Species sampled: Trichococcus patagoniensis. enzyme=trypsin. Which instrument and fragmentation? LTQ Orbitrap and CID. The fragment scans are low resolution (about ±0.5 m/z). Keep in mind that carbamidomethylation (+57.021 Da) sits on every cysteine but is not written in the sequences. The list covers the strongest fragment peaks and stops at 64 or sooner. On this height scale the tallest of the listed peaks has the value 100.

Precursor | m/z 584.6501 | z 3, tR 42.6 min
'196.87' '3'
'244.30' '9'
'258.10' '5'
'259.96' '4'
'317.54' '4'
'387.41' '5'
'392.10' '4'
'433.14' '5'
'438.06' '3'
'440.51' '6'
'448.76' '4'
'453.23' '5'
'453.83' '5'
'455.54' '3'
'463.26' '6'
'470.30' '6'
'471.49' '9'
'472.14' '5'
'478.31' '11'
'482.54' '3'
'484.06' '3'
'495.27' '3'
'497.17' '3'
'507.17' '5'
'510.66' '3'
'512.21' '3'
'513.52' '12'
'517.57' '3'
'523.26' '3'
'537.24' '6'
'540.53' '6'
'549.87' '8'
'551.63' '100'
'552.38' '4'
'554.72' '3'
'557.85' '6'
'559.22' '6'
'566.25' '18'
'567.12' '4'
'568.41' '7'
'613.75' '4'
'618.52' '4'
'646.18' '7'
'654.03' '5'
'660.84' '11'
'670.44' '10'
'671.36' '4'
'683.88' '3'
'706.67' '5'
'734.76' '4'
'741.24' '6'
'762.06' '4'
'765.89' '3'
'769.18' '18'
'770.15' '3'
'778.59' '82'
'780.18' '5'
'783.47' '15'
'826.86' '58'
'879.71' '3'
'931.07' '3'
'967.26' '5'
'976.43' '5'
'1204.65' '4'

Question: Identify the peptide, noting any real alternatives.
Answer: VPSEIEAFLTKDQFK
Reliability: high, 99%
Close rivals: -

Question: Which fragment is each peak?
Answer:
mz,ion
537.24,y4
670.44,y11(2+)
778.59,y13(2+)
826.86,y14(2+)
551.63,y14(3+)
513.52,y13-H2O(3+) or y8(2+)

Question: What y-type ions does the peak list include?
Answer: y4, y11, y13 and y14.

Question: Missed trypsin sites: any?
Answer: 1 found, after K11.

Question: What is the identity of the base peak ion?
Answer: m/z 551.63 is labelled y14(3+), which refers to the last 14 residues (PSEIEAFLTKDQFK), charge 3+.

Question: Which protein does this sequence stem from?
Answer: DNA topoisomerase 1 (topA, A0A2T5IKX9), residues 356 to 370.